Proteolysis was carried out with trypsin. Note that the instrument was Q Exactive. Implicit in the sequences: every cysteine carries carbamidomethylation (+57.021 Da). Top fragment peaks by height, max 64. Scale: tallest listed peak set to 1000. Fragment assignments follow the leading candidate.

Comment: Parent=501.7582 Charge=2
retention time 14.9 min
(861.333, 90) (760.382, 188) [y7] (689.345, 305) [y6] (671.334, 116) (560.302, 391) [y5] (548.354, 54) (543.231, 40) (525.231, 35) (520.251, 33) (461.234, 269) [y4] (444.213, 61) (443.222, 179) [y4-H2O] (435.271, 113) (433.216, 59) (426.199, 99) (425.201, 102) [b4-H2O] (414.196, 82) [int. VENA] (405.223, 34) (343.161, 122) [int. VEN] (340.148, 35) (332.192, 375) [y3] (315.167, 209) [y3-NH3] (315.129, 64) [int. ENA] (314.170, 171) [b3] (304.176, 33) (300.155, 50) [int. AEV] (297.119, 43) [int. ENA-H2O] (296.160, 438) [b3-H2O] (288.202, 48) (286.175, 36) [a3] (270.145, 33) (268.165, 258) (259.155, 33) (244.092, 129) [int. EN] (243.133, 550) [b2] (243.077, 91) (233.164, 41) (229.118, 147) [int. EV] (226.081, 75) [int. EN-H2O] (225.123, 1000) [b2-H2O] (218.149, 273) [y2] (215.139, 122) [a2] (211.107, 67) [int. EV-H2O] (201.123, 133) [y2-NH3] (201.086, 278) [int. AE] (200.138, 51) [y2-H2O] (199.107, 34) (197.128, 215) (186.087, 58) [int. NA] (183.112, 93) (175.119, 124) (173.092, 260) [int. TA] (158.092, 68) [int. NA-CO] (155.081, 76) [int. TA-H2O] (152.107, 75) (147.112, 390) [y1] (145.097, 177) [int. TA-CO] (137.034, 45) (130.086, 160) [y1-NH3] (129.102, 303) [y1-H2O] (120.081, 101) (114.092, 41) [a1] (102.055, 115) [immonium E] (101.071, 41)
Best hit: [Formyl]-LTAEVENAK (90%)
Modified residues: formylation on the N-terminus
Formula: C42H71N11O17
Theoretical neutral mass: 1001.5029 Da
Precursor error: -1.1 ppm
Explained intensity: 79%
Backbone bonds with an ion: 7 of 8
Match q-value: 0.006
Stretches of unproven order: L1-T2